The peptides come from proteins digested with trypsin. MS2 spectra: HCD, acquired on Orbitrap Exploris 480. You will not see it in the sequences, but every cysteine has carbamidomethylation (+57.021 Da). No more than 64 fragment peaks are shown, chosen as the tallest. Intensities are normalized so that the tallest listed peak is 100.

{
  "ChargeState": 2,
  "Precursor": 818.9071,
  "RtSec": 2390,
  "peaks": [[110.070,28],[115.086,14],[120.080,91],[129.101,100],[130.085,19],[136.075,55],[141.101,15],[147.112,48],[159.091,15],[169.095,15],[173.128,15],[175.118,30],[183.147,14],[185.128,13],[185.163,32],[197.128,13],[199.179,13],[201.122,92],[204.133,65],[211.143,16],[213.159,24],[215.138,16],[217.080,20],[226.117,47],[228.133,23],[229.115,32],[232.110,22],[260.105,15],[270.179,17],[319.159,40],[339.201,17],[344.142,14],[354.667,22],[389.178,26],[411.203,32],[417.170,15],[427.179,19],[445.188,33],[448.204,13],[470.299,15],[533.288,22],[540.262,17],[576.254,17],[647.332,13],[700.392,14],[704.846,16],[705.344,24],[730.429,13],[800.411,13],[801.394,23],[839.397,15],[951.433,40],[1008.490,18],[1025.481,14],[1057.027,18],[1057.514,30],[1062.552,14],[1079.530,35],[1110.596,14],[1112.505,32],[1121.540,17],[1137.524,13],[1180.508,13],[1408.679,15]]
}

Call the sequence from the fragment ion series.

The 2+ precursor ion, m/z 818.9071, has neutral mass 1635.800 Da.

y-ion ladder, read starting at the C-terminus, from H2O plus a proton (19.018):
y1 147.112: +128.094 = K
y2 204.133: +57.021 = G
y3 319.159: +115.026 = a gap consistent with D
y4 448.204: +129.045 = E
y5 576.254: +128.050 = Q
y? 951.433: +375.179 = a gap, not read here
y? 1079.530: +128.097 = K
y? 1408.679: +329.149 = a gap, not read here
From the final y ion to the full peptide (MH+): 228.13 = perhaps D + L/I, or E + V (order unknown)

b ladder, read from the N-terminal end, beginning with a proton (1.007):
b2 229.115: +228.108 = perhaps D + L/I, or E + V, or M + P (order unknown)
b3 344.142: +115.027 = D
b4 445.188: +101.046 = T
b? 801.394: +356.206 = a gap, not read here

The complement of y 1079.530 lies 113.10 from b 445.188: L/I
The complement of y 951.433 lies 115.01 from b 801.394: D
The complement of y 576.254 lies 260.17 from b 801.394: perhaps F + L/I (order unknown)

What the steps support is <gap 228.108>DTLKD<gap 260.17>QE<gap 115.026>GK; they leave the rest open. Leu and Ile weigh the same, so both are written L.

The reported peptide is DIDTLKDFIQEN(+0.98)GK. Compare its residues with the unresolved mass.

DI accounts for the 228.108 gap (calc. 228.111).
FI accounts for the 260.17 gap (calc. 260.152).
N(+0.98) accounts for the 115.026 gap (calc. 115.027).
Peptide mass: 1635.799 Da (calculated).

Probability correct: 0.99
Marked peaks: 120.080: imm F; 129.101: y1-18; 130.085: y1-17; 147.112: y1; 201.122: a2; 204.133: y2; 229.115: b2; 319.159: y3; 344.142: b3; 427.179: b4-18; 445.188: b4; 448.204: y4; 540.262: y9^2; 576.254: y5; 647.332: y11^2; 704.846: y12^2; 705.344: y12^2+i; 801.394: b7; 951.433: y8; 1079.530: y9; 1408.679: y12